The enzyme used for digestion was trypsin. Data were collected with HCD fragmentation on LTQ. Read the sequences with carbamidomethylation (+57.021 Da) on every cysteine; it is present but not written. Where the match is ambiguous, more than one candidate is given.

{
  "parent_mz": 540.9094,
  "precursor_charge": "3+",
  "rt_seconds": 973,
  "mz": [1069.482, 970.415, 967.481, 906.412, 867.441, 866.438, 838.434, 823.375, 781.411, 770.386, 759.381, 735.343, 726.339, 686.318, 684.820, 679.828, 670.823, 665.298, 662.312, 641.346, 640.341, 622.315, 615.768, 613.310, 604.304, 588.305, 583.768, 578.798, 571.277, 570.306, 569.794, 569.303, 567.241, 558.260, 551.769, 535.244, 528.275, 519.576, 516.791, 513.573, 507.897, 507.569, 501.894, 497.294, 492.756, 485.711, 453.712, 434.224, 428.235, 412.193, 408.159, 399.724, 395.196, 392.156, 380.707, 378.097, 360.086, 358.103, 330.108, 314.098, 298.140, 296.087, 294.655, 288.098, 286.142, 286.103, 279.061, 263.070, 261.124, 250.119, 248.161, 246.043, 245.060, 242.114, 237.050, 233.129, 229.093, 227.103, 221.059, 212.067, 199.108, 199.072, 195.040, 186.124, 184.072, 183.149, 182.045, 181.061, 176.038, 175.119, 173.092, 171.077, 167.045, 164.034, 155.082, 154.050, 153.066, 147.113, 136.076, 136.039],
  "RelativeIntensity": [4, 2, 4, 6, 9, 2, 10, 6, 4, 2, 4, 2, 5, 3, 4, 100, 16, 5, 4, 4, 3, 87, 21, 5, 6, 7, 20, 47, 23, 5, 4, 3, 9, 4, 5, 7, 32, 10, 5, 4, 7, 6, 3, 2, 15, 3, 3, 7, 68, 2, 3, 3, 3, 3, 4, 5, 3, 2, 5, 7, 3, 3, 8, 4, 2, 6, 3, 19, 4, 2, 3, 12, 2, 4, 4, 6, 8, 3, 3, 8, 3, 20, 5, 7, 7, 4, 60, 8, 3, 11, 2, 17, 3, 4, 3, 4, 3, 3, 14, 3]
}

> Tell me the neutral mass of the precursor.
1619.706 Da, obtained as 3 × (m/z − 1.00728).

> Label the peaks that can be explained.
  175.119 y1 +R
  588.305 y4 +PCR
  294.655 y4(2+)
  399.724 y6(2+) +PI
  428.235 y7(2+) +G
  492.756 y8(2+) +E
  528.275 y9(2+) +A
  578.798 y10(2+) +T
  622.315 y11(2+) +S
  679.828 y12(2+) +D
  263.070 b2 +DM[+15.9949]
  378.097 b3 +D
  571.277 y4-NH3
  286.142 y4-NH3(2+)
  781.411 y6-NH3
  838.434 y7-NH3
  967.481 y8-NH3
  569.794 y10-H2O(2+)
  613.310 y11-H2O(2+)
  670.823 y12-H2O(2+)
  199.072 b2-CH4SO
  245.060 b2-H2O
  314.098 b3-CH4SO
  360.086 b3-H2O
  519.576 parent-CH4SO(3+)
  155.082 internal-GP
  173.092 internal-TA

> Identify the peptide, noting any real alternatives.
DM[+15.9949]DSTAEGPIPCRR
Assignment confidence: confident
Not ruled out: n/a
Probable second peptide in the scan: NNYPYM[+15.9949]HQYM[+15.9949]TK (3+), giving y1 147.113, b2 229.093, y2 248.161, b3 392.156, y3 395.196, y4 558.260, y5 686.318, y6 823.375, y7 970.415